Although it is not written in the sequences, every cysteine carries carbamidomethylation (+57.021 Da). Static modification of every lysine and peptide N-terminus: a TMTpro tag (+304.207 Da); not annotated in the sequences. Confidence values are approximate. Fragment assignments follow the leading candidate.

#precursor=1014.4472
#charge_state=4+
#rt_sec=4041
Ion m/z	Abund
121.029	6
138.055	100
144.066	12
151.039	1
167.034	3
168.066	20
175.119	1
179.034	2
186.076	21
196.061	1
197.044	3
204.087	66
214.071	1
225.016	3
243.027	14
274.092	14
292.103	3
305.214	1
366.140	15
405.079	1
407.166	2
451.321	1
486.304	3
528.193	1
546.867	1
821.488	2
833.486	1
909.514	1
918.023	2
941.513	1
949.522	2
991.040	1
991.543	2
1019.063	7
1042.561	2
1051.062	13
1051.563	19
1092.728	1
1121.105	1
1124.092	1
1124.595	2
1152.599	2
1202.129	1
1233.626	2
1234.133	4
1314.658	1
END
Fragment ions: no ion series assigned
Peptide matches: not identified

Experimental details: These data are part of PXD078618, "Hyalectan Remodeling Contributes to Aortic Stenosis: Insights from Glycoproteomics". Origin (species): Homo sapiens. Sample conditions: material: aortic valve leaflet; extract: guanidine HCl extract, glycopeptide enriched (HILIC-Z); multiplexed groups: control valve, noncalcified and calcified regions of diseased valve, pooled reference. Protease for the digest: trypsin. Recorded with HCD fragmentation (instrument: Orbitrap Ascend).